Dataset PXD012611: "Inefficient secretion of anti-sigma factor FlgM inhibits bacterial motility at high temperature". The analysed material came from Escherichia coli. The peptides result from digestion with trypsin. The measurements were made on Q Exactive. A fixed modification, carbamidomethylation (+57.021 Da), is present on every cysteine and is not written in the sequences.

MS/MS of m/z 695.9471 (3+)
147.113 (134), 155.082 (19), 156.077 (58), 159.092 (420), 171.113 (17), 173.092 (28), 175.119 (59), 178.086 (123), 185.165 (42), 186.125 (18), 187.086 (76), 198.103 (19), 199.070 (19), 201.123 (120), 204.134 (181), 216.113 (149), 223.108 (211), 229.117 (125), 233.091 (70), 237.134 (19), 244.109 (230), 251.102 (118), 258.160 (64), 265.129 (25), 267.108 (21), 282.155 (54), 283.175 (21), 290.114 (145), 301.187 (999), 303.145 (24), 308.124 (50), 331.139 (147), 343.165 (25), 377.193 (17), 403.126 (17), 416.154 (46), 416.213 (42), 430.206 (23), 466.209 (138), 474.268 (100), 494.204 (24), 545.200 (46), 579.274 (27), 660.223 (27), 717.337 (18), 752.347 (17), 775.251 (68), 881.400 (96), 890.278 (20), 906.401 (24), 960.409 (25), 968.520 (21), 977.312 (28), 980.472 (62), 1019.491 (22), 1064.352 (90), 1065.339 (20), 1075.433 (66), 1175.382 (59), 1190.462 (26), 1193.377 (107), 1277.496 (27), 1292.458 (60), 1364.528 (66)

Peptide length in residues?
Peptide length = 18 residues.

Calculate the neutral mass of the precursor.
Taking the proton mass 1.00728 off the m/z and then multiplying by 3 gives 2084.819 Da.

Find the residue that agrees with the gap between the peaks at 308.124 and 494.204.
With a residue mass of 186.079, tryptophan (W) matches the gap of 186.080.

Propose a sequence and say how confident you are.
YSGWVESSDN[+0.9840]DEHYDPGK
Probability correct: 0.98
Runners-up: -

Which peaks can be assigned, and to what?
147.113 → y1
155.082 → internal-PG
159.092 → Imm-W
186.125 → y2-H2O
201.123 → internal-VE-CO
204.134 → y2
216.113 → internal-GW-CO
223.108 → a2
229.117 → internal-VE
233.091 → b2-H2O
244.109 → internal-GW
251.102 → b2
267.108 → internal-EH
283.175 → y3-H2O
290.114 → b3-H2O
301.187 → y3
308.124 → b3
331.139 → internal-SGW
416.154 → internal-HYD
416.213 → y4
430.206 → internal-SGWV
466.209 → a4
494.204 → b4
545.200 → internal-DEHY
579.274 → y5
960.409 → y8
1075.433 → y9
1190.462 → y10
1277.496 → y11
1364.528 → y12